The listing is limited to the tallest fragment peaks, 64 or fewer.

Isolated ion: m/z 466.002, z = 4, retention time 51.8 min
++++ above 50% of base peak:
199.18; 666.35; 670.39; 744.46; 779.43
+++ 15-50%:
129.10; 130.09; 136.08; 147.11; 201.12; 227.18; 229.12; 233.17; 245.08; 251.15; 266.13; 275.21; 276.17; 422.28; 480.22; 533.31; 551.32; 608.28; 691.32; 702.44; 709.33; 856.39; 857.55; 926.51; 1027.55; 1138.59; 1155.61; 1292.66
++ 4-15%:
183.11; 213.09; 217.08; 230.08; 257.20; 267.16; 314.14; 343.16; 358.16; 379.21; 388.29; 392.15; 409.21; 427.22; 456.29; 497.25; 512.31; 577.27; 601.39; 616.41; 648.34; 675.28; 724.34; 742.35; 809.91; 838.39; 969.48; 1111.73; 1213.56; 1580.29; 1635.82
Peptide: IINDLHQTFLDEFKK - very strong
Mods: none | Chemical formula: C86H133N21O25
Fragment annotation: y1 +K at 147.11, y2 +K at 275.21, y3 +F at 422.28, y4 +E at 551.32, y5 +D at 666.35, y6 +L at 779.43, y7 +F at 926.51, y8 +T at 1027.55, y9 +Q at 1155.61, y10 +H at 1292.66, b2 +II at 227.18, y1-NH3 at 130.09, y2-H2O at 257.20, y4-H2O at 533.31, y4-H2O 2+ at 267.16, y5-H2O at 648.34, y9-NH3 at 1138.59, a2 at 199.18, int. DL-CO at 201.12, int. DE-CO at 217.08, int. DL at 229.12, int. ND at 230.08, int. DE at 245.08, int. LH at 251.15, int. HQ at 266.13, int. FK at 276.17, int. IND at 343.16, int. LDE at 358.16, int. LHQ at 379.21, int. DEF at 392.15, int. NDLH at 480.22

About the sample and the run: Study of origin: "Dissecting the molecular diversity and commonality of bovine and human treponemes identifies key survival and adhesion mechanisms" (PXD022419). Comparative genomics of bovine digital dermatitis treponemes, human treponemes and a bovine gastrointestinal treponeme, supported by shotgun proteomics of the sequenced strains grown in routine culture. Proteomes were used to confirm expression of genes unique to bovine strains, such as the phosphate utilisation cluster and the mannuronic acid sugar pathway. Sample conditions: organism: Treponema phagedenis; material: cell pellet. The protein sample was treated with trypsin for digestion. Acquisition instrument: Q Exactive.